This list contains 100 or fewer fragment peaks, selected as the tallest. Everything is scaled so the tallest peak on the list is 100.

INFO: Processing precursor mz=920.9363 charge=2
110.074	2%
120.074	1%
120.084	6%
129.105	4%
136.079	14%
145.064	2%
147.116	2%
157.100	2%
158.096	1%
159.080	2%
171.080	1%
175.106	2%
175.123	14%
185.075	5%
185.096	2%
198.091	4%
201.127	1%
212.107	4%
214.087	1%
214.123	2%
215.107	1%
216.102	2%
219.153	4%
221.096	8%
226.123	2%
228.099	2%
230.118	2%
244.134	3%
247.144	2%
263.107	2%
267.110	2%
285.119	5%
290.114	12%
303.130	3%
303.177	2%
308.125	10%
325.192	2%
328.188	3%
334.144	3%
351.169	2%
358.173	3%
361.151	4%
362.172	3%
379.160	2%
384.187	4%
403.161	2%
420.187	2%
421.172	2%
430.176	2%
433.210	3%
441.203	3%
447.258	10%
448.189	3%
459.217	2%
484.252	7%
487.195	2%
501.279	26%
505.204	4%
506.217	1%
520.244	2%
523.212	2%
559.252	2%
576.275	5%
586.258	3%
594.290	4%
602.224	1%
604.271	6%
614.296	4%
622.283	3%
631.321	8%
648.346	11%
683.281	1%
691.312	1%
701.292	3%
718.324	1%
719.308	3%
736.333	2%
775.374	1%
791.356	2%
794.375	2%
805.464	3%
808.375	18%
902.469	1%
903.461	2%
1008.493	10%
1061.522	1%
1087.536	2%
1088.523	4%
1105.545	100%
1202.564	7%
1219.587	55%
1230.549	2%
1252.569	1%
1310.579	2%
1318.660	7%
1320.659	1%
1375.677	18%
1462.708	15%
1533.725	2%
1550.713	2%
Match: YGSASGVNPSLC(+57.02)FPTQR - 99%
Molecular formula: C79H121N23O26S | Precursor error: +0.4 ppm | Explained intensity: 63% | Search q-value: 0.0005 | Order taken from the database: Y1-S3, S10-L11, P14-T15, Q16-R17
Identified fragments:
1105.545,y9
1219.587,y10
501.279,y4
808.375,y6
1375.677,y12
1462.708,y13
290.114,b3-18
648.346,y5
1008.493,y8
308.125,b3
631.321,y5-17
1318.660,y11
484.252,y4-17
1202.564,y10-17
604.271,b7-18
594.290,a7
361.151,b4-18
1088.523,y9-17
505.204,b6-18
303.130,internal GSAS
622.283,b7
358.173,internal SGVN
303.177,y2
351.169,a4
1087.536,y9-18
379.160,b4
791.356,y6-17
736.333,b8
523.212,b6

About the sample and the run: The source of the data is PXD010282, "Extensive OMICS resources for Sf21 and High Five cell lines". Species in the dataset: Spodoptera frugiperda and Trichoplusia ni. Sample details: strain: Sf21; material: cells; extract: tryptic peptides, high pH reversed-phase prefractionated; method: MaxQuant Andromeda peak list, HCD FTMS. Protein cleavage by trypsin. Fragments with a clear isotope pattern were recalculated as singly charged ions.